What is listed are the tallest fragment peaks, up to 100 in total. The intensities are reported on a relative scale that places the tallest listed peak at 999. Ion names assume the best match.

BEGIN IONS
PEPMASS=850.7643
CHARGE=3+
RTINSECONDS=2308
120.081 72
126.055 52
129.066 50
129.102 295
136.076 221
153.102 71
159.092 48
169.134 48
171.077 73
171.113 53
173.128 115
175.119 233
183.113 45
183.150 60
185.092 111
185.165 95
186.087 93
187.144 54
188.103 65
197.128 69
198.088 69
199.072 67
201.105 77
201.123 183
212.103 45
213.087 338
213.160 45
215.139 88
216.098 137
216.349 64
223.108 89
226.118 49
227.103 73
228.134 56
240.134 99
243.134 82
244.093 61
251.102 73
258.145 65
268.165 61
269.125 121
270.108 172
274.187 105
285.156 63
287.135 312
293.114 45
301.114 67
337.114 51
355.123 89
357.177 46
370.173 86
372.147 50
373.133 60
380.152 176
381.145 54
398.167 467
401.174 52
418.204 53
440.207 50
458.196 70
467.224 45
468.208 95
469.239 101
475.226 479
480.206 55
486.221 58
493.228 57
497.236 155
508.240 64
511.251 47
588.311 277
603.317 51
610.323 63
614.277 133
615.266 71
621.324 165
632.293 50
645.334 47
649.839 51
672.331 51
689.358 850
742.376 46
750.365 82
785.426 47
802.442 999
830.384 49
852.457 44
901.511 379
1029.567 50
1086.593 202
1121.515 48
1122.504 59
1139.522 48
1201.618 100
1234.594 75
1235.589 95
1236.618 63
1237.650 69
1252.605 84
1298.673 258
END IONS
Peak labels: Imm-Y = 136.08 | int IG = 171.11 | int SL-28 = 173.13 | y1 = 175.12 | int SL-18 = 183.11 | int PD-28 = 185.09 | int VI-28 = 185.17 | int GQ = 186.09 | int IT-28 = 187.14 | a2 = 188.10 | int IT-18 = 197.13 | b2-18 = 198.09 | b2-17 = 199.07 | int SL = 201.12 | int PD = 213.09 | int VI = 213.16 | int IT = 215.14 | b2 = 216.10 | int SY-28 = 223.11 | int QV = 228.13 | int EK-18 = 240.13 | int LE = 243.13 | int NE = 244.09 | int SY = 251.10 | int EK = 258.15 | int PDG = 270.11 | int GQV = 285.16 | y2-17 = 287.14 | int YE = 293.11 | int DGQ = 301.11 | b4-18 = 372.15 | b4-17 = 373.13 | int PDGQ = 398.17 | y3-17 = 401.17 | y3 = 418.20 | y4-17 = 458.20 | y4 = 475.23 | b5-17 = 486.22 | int SYEL = 493.23 | int PDGQV = 497.24 | int EKSY = 508.24 | y5 = 588.31 | int PDGQVI = 610.32 | b6-18 = 614.28 | b6-17 = 615.27 | b6 = 632.29 | y12(2+) = 649.84 | y6-17 = 672.33 | y6 = 689.36 | b7-18 = 742.38 | y7 = 802.44 | b8-17 = 830.38 | y8 = 901.51 | y9 = 1029.57 | y10 = 1086.59 | b10-18 = 1121.52 | b10-17 = 1122.50 | b10 = 1139.52 | y11 = 1201.62 | b11-18 = 1234.59 | b11-17 = 1235.59 | b11 = 1252.61 | y12 = 1298.67
ID: QSSSLEKSYELPDGQVITIGNER 0.99
Calculated mass: 2549.2609 Da; Matched intensity: 76%; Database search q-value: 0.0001; Neutral mass: 2549.271 Da; Order not shown by the fragments: Q1-S2, S3-E6, K7-E10, N21-E22

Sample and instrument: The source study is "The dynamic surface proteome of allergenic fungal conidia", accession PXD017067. Live conidia washed in ammonium bicarbonate, shaved with trypsin for 5 min, filtered and dried; secreted proteins purified by C4 SPE and digested. Nano-RSLC C18 reversed-phase, Q Exactive Plus/HF, positive mode, Top10 DDA with HCD. Experimental condition: organism: Alternaria alternata; material: resting conidia. The proteins had been digested by trypsin.